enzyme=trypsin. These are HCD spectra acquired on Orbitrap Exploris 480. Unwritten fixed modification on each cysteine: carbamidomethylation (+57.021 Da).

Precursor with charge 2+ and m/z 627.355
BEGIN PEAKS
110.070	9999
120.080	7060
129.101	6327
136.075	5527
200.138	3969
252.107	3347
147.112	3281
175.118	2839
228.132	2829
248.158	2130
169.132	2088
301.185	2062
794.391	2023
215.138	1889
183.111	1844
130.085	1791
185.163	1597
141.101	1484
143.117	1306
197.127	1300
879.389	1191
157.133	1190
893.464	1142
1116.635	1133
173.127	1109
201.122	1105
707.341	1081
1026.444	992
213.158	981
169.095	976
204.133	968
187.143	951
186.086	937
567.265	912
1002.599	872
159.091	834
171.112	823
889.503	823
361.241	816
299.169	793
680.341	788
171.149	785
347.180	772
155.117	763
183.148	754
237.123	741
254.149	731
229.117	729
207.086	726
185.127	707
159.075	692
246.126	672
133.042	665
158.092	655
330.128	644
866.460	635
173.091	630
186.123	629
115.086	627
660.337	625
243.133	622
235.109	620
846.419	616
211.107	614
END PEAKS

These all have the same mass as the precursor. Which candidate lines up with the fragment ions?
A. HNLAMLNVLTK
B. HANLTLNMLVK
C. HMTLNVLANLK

The peptide is HNLAMLNVLTK (A). Matches (b and y ions) = 10 for A, 2 for B and 2 for C.

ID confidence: 0.99
Peak identities: 110.070 [imm. H] | 129.101 [y1-H2O] | 252.107 [b2] | 147.112 [y1] | 248.158 [y2] | 794.391 [b7] | 130.085 [y1-NH3] | 893.464 [b8] | 1116.635 [y10] | 567.265 [b5] | 1002.599 [y9] | 889.503 [y8] | 361.241 [y3] | 299.169 [internal NLA] | 347.180 [b3-H2O]